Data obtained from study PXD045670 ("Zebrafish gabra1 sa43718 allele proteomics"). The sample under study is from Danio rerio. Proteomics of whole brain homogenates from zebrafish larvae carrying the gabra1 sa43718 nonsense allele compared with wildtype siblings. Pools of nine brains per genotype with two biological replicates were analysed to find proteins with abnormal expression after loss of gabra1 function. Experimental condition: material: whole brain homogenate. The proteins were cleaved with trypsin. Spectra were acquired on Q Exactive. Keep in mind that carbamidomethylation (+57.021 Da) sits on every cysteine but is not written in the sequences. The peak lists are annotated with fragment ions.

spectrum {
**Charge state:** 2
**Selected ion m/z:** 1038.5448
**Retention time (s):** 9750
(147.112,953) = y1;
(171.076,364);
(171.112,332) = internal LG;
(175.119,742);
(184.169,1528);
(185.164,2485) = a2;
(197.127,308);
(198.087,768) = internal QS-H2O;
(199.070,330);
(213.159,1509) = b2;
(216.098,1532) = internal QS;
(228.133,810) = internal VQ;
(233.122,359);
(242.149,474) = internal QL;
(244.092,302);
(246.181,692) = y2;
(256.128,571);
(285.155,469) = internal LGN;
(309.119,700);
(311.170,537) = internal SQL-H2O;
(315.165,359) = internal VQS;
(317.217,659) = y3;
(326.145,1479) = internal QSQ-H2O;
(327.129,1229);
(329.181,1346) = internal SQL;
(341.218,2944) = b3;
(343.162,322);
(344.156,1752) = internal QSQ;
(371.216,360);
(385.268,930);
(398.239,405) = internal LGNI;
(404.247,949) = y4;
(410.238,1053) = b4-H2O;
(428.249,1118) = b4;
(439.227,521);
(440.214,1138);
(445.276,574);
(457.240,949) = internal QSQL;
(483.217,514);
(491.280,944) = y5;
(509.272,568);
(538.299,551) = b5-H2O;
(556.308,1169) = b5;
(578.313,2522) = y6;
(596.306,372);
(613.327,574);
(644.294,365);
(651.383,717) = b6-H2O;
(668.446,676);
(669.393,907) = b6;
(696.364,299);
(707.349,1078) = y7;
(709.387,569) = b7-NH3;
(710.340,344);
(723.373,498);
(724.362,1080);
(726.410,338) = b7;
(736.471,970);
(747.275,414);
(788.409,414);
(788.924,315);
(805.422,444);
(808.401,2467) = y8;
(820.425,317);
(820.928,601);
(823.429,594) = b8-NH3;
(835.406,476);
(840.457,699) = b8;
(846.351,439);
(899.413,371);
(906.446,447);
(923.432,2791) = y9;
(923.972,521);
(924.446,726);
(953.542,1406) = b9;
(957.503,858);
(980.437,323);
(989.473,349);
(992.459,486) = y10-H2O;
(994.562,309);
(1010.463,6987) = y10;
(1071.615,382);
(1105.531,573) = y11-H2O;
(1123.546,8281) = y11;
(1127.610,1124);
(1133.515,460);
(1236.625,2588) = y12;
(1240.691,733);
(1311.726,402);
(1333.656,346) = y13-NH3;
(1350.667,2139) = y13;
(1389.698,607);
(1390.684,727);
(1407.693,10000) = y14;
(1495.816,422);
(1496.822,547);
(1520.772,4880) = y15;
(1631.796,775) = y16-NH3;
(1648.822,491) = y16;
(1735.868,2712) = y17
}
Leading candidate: LVQSQLGNILSDTESSSAVK (0.99)
Precursor error: +0.2 ppm
Share of listed intensity explained: 73%
Backbone bonds with an ion: 18 of 19
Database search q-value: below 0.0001
Protein match: Si:ch211-105c13.3 (si:ch211-105c13.3, E7FAE7)
Position in protein: 30-49
Organism: Danio rerio